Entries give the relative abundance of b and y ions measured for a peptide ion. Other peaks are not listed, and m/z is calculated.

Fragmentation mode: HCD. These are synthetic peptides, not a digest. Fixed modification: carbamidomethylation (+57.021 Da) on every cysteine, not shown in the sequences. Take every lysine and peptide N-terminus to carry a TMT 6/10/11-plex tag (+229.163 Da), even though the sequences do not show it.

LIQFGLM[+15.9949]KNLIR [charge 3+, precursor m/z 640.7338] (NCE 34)
```text
175.119:100 [y1]
343.254:84 [b1]
584.397:69 [b3]
788.487:56 [b5]
456.338:53 [b2]
789.474:34 [y11^2]
731.465:22 [b4]
901.571:20 [b6]
816.999:19 [b10^2]
436.798:16 [y5^2]
760.457:16 [b9^2]
515.330:12 [y4]
732.932:11 [y10^2]
872.588:11 [y5]
401.287:9 [y3]
288.203:6 [y2]
595.368:6 [y8^2]
668.902:6 [y9^2]
510.315:3 [y6^2]
```

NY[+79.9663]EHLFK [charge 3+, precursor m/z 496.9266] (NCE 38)
```text
523.344:100 [y2]
427.176:65 [b4^2]
716.285:48 [b3]
376.276:42 [y1]
636.428:35 [y3]
587.243:15 [b2]
853.344:12 [b4]
344.213:9 [b1]
483.718:5 [b5^2]
387.247:4 [y4^2]
773.487:3 [y4]
966.428:2 [b5]
573.283:1 [y6^2]
```

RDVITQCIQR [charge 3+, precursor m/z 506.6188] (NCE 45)
```text
251.153:100 [b2^2]
175.119:53 [y1]
416.262:22 [y3]
805.398:20 [y6]
471.782:18 [b6^2]
576.292:18 [y4]
193.639:15 [b1^2]
303.178:13 [y2]
300.687:12 [b3^2]
501.298:12 [b2]
704.351:12 [y5]
407.753:9 [b5^2]
600.367:8 [b3]
357.229:7 [b4^2]
918.483:5 [y7]
386.271:4 [b1]
713.451:4 [b4]
942.557:4 [b6]
551.797:3 [b7^2]
672.369:3 [b9^2]
814.498:3 [b5]
1017.551:3 [y8]
1132.578:3 [y9]
```

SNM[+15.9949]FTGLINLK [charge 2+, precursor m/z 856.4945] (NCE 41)
```text
376.276:100 [y1]
603.403:66 [y3]
431.245:62 [b2]
317.202:49 [b1]
489.360:49 [y2]
886.592:49 [y6]
716.487:30 [y4]
987.640:14 [y7]
578.281:10 [b3]
883.418:10 [b6]
829.571:8 [y5]
1134.708:7 [y8]
996.502:6 [b7]
725.349:5 [b4]
826.397:3 [b5]
1109.586:3 [b8]
```

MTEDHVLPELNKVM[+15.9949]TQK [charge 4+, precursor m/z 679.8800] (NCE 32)
```text
422.197:100 [b5^2]
831.487:62 [y10^2]
471.731:61 [b6^2]
528.273:25 [b7^2]
706.328:17 [b4]
888.029:14 [y11^2]
554.660:11 [y10^3]
843.387:9 [b5]
592.355:4 [y11^3]
661.897:4 [y7^2]
718.439:4 [y8^2]
376.276:3 [y1]
605.382:3 [y3]
782.960:3 [y9^2]
942.455:3 [b6]
1055.539:3 [b7]
504.334:2 [y2]
591.301:2 [b3]
604.875:2 [y6^2]
752.417:2 [y4]
937.563:2 [y12^2]
641.321:1 [b9^2]
851.486:1 [y5]
1056.565:1 [b14^2]
```

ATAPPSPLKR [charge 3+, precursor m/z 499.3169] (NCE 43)
```text
473.292:100 [b3]
512.329:35 [y7^2]
402.255:32 [b2]
175.119:31 [y1]
1023.651:26 [y7]
926.598:25 [y6]
301.207:15 [b1]
463.803:12 [y6^2]
742.514:11 [y4]
754.430:8 [b6]
371.760:6 [y4^2]
547.848:6 [y8^2]
829.546:6 [y5]
570.345:5 [b4]
598.372:5 [y9^2]
415.276:3 [y5^2]
1094.688:3 [y8]
532.377:2 [y2]
```

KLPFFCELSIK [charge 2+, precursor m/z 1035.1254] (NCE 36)
```text
587.428:100 [b1]
700.512:58 [b2]
376.276:53 [y1]
1369.739:53 [y9]
576.392:29 [y3]
489.360:18 [y2]
689.476:18 [y4]
690.891:16 [b7^2]
1482.823:16 [y10]
978.549:13 [y6]
1380.775:13 [b7]
747.433:11 [b8^2]
790.949:11 [b9^2]
944.633:11 [b4]
1125.618:11 [y7]
1493.859:11 [b8]
1580.891:11 [b9]
1091.702:8 [b5]
818.518:5 [y5]
1251.732:5 [b6]
1272.686:5 [y8]
1693.975:5 [b10]
626.370:3 [b6^2]
```

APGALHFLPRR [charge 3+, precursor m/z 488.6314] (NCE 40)
```text
526.319:100 [b4]
639.403:84 [b5]
175.119:81 [y1]
301.207:60 [b1]
455.282:30 [b3]
388.734:20 [b6^2]
582.343:20 [y10^2]
688.425:18 [y5]
428.273:17 [y3]
413.246:10 [y6^2]
541.357:10 [y4]
825.484:6 [y6]
462.269:5 [b7^2]
271.182:4 [y4^2]
776.462:4 [b6]
214.640:3 [y3^2]
331.220:3 [y2]
469.788:3 [y7^2]
505.306:3 [y8^2]
645.388:3 [b10^2]
344.716:2 [y5^2]
533.817:2 [y9^2]
938.568:2 [y7]
```

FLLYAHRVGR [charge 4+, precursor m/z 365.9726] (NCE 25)
```text
429.738:100 [y7^2]
490.323:50 [b2]
348.207:43 [y6^2]
377.239:31 [b1]
486.280:19 [y8^2]
603.407:15 [b3]
312.688:12 [y5^2]
286.828:5 [y7^3]
331.209:3 [y3]
175.119:2 [y1]
244.159:1 [y4^2]
766.470:1 [b4]
```